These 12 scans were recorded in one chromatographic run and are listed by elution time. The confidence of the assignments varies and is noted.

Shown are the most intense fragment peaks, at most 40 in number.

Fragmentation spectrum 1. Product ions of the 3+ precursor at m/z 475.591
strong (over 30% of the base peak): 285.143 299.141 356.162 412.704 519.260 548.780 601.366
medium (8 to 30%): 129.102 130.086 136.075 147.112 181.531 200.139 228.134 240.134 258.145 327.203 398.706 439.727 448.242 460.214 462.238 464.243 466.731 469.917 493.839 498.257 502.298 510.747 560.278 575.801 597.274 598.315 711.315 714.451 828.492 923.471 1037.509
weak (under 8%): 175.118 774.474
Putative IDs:
  SRSEHNLVNIQK 0.99
Calculated monoisotopic mass: 1423.7532 Da
Explained intensity: 74%
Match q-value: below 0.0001
Taxon: Homo sapiens
Peak labels: 147.112 (y1 +K), 502.298 (y4 +NIQ), 601.366 (y5 +V), 714.451 (y6 +L), 828.492 (y7 +N), 460.214 (b4), 597.274 (b5 +H), 299.141 (b5++), 711.315 (b6 +N), 356.162 (b6++), 412.704 (b7++ +L), 923.471 (b8 +V), 462.238 (b8++), 1037.509 (b9 +N), 519.260 (b9++), 575.801 (b10++ +I), 129.102 (y1-H2O), 130.086 (y1-NH3), 258.145 (y2-NH3), 510.747 (b9-NH3++), 469.917 (precursor-NH3+++), 200.139 (internal NL-CO), 228.134 (internal NL), 327.203 (internal NLV)

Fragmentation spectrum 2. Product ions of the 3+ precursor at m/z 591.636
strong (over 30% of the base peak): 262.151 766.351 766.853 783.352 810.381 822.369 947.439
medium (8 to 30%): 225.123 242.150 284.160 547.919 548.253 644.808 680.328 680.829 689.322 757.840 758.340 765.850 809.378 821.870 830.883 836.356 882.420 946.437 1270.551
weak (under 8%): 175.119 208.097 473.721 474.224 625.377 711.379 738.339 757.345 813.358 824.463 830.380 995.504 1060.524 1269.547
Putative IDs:
  LAQQQAALLM[+15.9949]QQEER 0.85
  something else 0.15
Calculated monoisotopic mass: 1771.8887 Da
Explained intensity: 6%
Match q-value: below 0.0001
Taxon: Homo sapiens
Peak labels: 175.119 (y1 +R), 689.322 (y5), 836.356 (y6 +M[+15.9949]), 711.379 (b7), 824.463 (b8 +L)

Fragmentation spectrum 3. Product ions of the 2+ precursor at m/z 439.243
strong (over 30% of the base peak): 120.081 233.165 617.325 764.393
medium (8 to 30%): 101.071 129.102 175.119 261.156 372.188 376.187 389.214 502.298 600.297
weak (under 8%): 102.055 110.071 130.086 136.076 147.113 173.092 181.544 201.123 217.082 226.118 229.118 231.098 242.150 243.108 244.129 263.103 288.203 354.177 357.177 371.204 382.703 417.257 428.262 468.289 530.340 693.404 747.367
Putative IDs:
  IFDLQNK 0.99
Calculated monoisotopic mass: 876.4705 Da
Explained intensity: 85%
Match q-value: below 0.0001
Peak labels: 147.113 (y1 +K), 389.214 (y3 +QN), 502.298 (y4 +L), 764.393 (y6 +FD), 382.703 (y6++), 261.156 (b2 +IF), 376.187 (b3 +D), 617.325 (b5 +LQ), 129.102 (y1-H2O), 130.086 (y1-NH3), 244.129 (y2-NH3), 371.204 (y3-H2O), 372.188 (y3-NH3), 747.367 (y6-NH3), 600.297 (b5-NH3), 233.165 (a2), 201.123 (internal DL-CO), 229.118 (internal DL), 242.150 (internal LQ), 243.108 (internal QN), 263.103 (internal FD), 357.177 (internal DLQ), 101.071 (imm. Q), 120.081 (imm. F)

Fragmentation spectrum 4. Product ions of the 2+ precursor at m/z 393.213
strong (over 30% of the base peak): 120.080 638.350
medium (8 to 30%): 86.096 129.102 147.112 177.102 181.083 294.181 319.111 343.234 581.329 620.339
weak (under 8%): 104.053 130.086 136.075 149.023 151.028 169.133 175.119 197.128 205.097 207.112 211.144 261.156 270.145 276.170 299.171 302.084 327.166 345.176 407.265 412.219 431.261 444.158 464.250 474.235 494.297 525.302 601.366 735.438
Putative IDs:
  FGSSLFK 0.99
Calculated monoisotopic mass: 784.4119 Da
Explained intensity: 70%
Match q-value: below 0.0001
Taxon: Homo sapiens
Peak labels: 147.112 (y1 +K), 294.181 (y2 +F), 407.265 (y3 +L), 494.297 (y4 +S), 581.329 (y5 +S), 638.350 (y6 +G), 205.097 (b2 +FG), 129.102 (y1-H2O), 130.086 (y1-NH3), 276.170 (y2-H2O), 620.339 (y6-H2O), 474.235 (b5-H2O), 177.102 (a2), 345.176 (internal GSSL), 86.096 (imm. L/I), 120.080 (imm. F)

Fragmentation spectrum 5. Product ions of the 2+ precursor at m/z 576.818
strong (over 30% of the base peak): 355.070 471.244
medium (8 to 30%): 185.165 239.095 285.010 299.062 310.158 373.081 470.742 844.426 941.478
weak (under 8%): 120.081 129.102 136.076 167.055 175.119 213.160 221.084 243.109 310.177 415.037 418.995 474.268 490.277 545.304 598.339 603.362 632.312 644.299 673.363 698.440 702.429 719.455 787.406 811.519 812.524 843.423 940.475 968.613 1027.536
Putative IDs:
  LVPGAYLEYK 0.90
Calculated monoisotopic mass: 1151.6227 Da
Explained intensity: 12%
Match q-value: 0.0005
Taxon: Homo sapiens
Peak labels: 310.177 (y2 +YK), 843.423 (y7), 940.475 (y8 +P), 470.742 (y8++), 213.160 (b2 +LV), 129.102 (y1-H2O), 185.165 (a2), 136.076 (imm. Y)

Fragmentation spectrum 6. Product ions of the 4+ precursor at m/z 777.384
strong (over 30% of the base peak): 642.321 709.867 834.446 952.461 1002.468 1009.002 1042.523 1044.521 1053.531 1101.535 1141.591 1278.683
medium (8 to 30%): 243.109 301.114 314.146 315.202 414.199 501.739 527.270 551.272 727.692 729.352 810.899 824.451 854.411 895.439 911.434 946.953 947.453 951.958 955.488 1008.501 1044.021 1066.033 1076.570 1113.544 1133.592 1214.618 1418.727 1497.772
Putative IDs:
  FEYSHGPIAVLANSSDPSTGPESTHPLPAK 0.90
Calculated monoisotopic mass: 3105.5043 Da
Explained intensity: 46%
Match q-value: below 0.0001
Taxon: Homo sapiens
Peak labels: 315.202 (y3 +PAK), 1076.570 (y10), 1133.592 (y11 +G), 1418.727 (y14 +PST), 709.867 (y14++), 810.899 (y16++ +SD), 854.411 (y17++ +S), 911.434 (y18++ +N), 946.953 (y19++ +A), 1002.468 (b9), 501.739 (b9++), 1101.535 (b10 +V), 551.272 (b10++), 1214.618 (b11 +L), 1044.021 (y21-H2O++), 1044.521 (y21-NH3++), 947.453 (y19++ iso1)
Further peaks fit a co-eluting peptide: VLHSSNPVPLYAPNLSPPADSR (3+, m/z 777.74): 642.321 (y6), 729.352 (y7), 834.446 (b8), 1053.531 (y10), 1278.683 (b12), 1497.772 (y14)

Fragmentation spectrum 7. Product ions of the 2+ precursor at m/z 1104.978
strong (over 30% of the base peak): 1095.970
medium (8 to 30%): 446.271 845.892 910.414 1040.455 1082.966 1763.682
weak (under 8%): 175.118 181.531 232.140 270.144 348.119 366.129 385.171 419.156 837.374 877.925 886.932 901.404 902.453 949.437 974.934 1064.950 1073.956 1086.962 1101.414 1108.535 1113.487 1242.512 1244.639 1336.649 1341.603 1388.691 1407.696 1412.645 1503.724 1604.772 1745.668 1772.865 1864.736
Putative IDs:
  YGSWTEEC[+57.0215]QEYSKDTLGR 0.60
  something else 0.40
Peak labels: 175.118 (y1 +R), 232.140 (y2 +G), 446.271 (y4 +TL), 1763.682 (b14), 1864.736 (b15 +T), 1745.668 (b14-H2O), 1095.970 (precursor-H2O++)

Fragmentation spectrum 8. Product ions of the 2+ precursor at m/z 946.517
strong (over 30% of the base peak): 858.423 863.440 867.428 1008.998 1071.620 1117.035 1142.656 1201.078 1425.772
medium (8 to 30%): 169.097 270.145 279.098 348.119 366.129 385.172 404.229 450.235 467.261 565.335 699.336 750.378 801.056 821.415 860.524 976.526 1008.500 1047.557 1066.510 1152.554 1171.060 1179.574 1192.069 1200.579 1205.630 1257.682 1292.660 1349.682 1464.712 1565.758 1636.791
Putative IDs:
  [-17.0265]-QKLNPADAPNPVVFVATK 0.90
Calculated monoisotopic mass: 1891.0203 Da
Explained intensity: 28%
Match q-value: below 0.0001
Taxon: Homo sapiens
Peak labels: 565.335 (y5), 860.524 (y8 +PVV), 1071.620 (y10 +PN), 1142.656 (y11 +A), 1257.682 (y12 +D), 1425.772 (y14 +PA), 467.261 (b4), 750.378 (b7 +PAD), 821.415 (b8 +A), 450.235 (b4-NH3)

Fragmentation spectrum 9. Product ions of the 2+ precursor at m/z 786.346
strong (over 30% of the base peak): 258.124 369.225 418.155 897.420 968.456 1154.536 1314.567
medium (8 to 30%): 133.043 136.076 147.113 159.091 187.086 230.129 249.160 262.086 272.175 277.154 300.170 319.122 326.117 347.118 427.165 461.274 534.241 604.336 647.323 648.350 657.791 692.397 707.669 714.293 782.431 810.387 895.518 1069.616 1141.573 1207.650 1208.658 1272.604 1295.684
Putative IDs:
  AWC[+57.0215]WASYLEEEK 0.99
Calculated monoisotopic mass: 1570.6762 Da
Explained intensity: 64%
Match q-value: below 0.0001
Taxon: Homo sapiens
Peak labels: 147.113 (y1 +K), 534.241 (y4 +EEE), 647.323 (y5 +L), 810.387 (y6 +Y), 897.420 (y7 +S), 968.456 (y8 +A), 1154.536 (y9 +W), 1314.567 (y10 +C[+57.0215]), 657.791 (y10++), 258.124 (b2 +AW), 418.155 (b3 +C[+57.0215]), 230.129 (a2), 249.160 (internal YL-CO), 277.154 (internal YL), 319.122 (internal WC[+57.0215]-CO), 347.118 (internal WC[+57.0215]), 133.043 (imm. C(cam)), 136.076 (imm. Y), 159.091 (imm. W)

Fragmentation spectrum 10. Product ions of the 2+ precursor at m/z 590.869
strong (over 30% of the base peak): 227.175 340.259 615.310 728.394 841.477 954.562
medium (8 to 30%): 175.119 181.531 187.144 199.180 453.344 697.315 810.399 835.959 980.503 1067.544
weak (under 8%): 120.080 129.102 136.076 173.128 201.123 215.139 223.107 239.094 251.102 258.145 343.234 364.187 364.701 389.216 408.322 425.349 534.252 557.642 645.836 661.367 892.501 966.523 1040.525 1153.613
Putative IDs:
  LLLLLPEVDR 0.99
Calculated monoisotopic mass: 1179.7227 Da
Explained intensity: 67%
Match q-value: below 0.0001
Peak labels: 175.119 (y1 +R), 389.216 (y3 +VD), 615.310 (y5 +PE), 728.394 (y6 +L), 364.701 (y6++), 841.477 (y7 +L), 954.562 (y8 +L), 227.175 (b2 +LL), 340.259 (b3 +L), 453.344 (b4 +L), 199.180 (a2), 425.349 (a4)

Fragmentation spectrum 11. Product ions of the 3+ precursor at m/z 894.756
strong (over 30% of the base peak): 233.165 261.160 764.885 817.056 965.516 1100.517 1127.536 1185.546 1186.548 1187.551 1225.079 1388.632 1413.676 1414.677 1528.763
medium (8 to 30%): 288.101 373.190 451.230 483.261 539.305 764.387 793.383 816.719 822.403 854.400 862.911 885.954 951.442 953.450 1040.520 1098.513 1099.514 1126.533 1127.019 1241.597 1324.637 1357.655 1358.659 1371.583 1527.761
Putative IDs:
  AYPVSGC[+57.0215]FDYLSEDLPDTIHIGGR 0.60
  something else 0.40
Peak labels: 539.305 (y5), 965.516 (y9), 483.261 (y9++), 1126.533 (y20++), 816.719 (y22+++ +PV), 817.056 (y22+++ iso1)

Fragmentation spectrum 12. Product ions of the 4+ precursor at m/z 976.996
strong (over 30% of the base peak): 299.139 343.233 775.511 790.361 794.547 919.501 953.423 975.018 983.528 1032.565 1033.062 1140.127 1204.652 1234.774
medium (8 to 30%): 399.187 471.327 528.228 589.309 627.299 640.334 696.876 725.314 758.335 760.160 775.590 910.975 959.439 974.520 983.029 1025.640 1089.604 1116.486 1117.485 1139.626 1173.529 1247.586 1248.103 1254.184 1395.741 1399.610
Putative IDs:
  YYPTAEEVYGPEVETIVQEEDTQPLTEPIIKPVK 0.90
Calculated monoisotopic mass: 3903.9557 Da
Explained intensity: 62%
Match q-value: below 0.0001
Taxon: Homo sapiens
Peak labels: 343.233 (y3 +PVK), 471.327 (y4 +K), 794.547 (y7 +PII), 1234.774 (y11), 983.029 (y17++), 1032.565 (y18++ +V), 1139.626 (y20++ +TI), 725.314 (b6), 953.423 (b8 +EV), 1116.486 (b9 +Y), 1399.610 (b12 +GPE), 974.520 (y17-NH3++), 299.139 (a2), 399.187 (internal PTAE), 528.228 (internal PTAEE), 627.299 (internal PTAEEV), 975.018 (y17-NH3++ iso1), 983.528 (y17++ iso1), 1033.062 (y18++ iso1), 1117.485 (b9 iso1), 1140.127 (y20++ iso1)

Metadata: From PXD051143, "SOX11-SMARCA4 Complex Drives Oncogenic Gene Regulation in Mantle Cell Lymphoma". The sample was sourced from Homo sapiens. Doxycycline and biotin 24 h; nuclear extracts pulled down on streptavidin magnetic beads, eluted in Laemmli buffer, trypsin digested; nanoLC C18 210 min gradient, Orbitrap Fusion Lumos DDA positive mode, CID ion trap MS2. Sample conditions: strain: JVM2; material: nuclear protein extract; genotype: BioID2 only (control); treatment: doxycycline 0.1 ug/mL and biotin 50 uM; time: 24 h; extract: streptavidin pull-down of biotinylated proteins. Enzymatic digestion was performed using trypsin. For these measurements the instrument was Orbitrap Fusion Lumos and fragmentation was done by HCD.